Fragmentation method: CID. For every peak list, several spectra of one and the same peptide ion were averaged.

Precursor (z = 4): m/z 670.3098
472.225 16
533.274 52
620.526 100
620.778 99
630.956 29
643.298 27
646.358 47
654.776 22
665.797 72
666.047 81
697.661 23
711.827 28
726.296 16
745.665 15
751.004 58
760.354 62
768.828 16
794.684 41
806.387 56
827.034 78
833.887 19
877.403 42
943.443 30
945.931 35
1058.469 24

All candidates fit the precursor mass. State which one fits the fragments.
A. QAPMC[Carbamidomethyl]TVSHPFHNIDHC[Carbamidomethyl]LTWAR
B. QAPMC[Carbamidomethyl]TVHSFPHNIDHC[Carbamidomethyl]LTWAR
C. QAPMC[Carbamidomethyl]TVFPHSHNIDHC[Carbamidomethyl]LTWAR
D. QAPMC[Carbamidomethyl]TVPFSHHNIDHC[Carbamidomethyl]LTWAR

Choice B (QAPMC[Carbamidomethyl]TVHSFPHNIDHC[Carbamidomethyl]LTWAR). Matches (b and y ions) = 15 for A, 17 for B, 14 for C and 14 for D.

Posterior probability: 99%
Fragment assignments: y4+ at 533.274, y5+ at 646.358, y6+ at 806.387, y7+ at 943.443, y7++ at 472.225, y8+ at 1058.469, y10++ at 643.298, y11++ at 711.827, y12++ at 760.354, y13++ at 833.887, y14++ at 877.403, y15++ at 945.931, y15+++ at 630.956, y17+++ at 697.661, y18+++ at 751.004, y19+++ at 794.684, y20+++ at 827.034, y20++++ at 620.526, precursor-H2O++++ at 665.797, precursor-NH3++++ at 666.047, internal PMC[Carbamidomethyl]TVH at 726.296, y20++++ isotope at 620.778